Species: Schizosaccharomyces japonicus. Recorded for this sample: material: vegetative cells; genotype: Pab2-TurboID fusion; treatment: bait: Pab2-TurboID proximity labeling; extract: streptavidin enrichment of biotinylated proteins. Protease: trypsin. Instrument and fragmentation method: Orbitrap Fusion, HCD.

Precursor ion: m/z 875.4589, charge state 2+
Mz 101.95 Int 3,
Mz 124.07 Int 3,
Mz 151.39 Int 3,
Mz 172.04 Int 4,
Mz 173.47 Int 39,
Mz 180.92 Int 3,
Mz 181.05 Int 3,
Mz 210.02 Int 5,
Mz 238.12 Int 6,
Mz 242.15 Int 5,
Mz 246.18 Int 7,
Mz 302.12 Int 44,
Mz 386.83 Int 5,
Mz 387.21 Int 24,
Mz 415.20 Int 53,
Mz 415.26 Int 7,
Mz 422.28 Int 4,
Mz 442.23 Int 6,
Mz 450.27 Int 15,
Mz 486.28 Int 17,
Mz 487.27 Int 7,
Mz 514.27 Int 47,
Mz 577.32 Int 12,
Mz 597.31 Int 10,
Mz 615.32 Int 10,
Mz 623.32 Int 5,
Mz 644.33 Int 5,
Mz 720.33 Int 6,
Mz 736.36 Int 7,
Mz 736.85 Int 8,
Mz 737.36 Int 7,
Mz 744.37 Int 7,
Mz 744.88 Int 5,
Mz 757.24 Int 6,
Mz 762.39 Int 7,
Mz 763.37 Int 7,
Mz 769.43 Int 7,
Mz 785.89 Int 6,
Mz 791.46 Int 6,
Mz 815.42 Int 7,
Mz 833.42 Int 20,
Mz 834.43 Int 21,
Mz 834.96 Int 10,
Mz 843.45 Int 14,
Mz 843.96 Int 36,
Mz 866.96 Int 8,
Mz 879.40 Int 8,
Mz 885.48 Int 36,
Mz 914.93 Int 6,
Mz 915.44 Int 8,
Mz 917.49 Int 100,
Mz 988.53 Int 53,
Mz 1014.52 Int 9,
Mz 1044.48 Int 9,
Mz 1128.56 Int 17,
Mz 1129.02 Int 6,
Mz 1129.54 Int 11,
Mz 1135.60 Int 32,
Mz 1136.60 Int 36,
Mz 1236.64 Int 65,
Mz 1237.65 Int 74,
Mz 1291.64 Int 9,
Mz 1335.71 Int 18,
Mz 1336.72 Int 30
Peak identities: y2 +VK at 246.18, y5 +TTE at 577.32, y9 at 917.49, y10 +A at 988.53, y11 +F at 1135.60, y12 +T at 1236.64, y13 +V at 1335.71, b3 +PGM(+15.99) at 302.12, b4 +I at 415.20, b5 +V at 514.27, b6 +T at 615.32, b7 +F at 762.39, b8 +A at 833.42, b3-CH4SO at 238.12, b5-CH4SO at 450.27, b6-H2O at 597.31, b8-CH4SO at 769.43, a4 at 387.21, a5 at 486.28, int PSGVT at 442.23, y11 13C at 1136.60, y12 13C at 1237.65
Likeliest peptide: PGM(+15.99)IVTFAPSGVTTEVK (98%)
Mods: oxidation on M3
Theoretical neutral mass: 1748.9019 Da
Error: +0.8 ppm
Bond coverage: 8 of 16
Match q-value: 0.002
Order taken from the database: P1-M3, P9-V12, T13-E15, V16-K17